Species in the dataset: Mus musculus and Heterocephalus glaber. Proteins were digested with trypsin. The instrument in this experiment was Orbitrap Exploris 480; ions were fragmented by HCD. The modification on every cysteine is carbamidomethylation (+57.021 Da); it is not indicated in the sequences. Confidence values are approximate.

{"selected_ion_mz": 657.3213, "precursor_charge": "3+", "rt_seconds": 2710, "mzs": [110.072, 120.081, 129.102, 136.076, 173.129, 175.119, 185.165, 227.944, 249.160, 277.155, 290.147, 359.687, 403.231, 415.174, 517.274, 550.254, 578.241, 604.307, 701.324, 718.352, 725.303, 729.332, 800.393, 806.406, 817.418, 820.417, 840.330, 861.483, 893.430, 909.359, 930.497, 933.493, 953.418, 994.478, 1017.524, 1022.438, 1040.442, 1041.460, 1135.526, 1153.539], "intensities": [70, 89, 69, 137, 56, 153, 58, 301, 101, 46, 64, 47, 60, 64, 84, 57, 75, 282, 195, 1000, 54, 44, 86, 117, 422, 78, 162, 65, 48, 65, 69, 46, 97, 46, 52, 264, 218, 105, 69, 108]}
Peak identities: 175.119 = y1, 290.147 = y2, 403.231 = y3, 517.274 = y4, 604.307 = y5, 718.352 = y6, 817.418 = y7, 930.497 = y8, 1017.524 = y9, 415.174 = b4, 578.241 = b5, 725.303 = b6, 840.330 = b7, 953.418 = b8, 1040.442 = b9, 1153.539 = b10, 701.324 = y6-NH3, 800.393 = y7-NH3, 1022.438 = b9-H2O, 1135.526 = b10-H2O, 110.072 = imm H, 120.081 = imm F, 136.076 = imm Y
Potential peptides:
* GYGHYFDLSLVNSNLDR (confidence 0.99)
Formula: C88H128N24O28
Calculated monoisotopic mass: 1968.9330 Da
Intensity explained: 74%
Backbone bonds with an ion: 13 of 16
Residues whose order the peaks leave open: G1-H4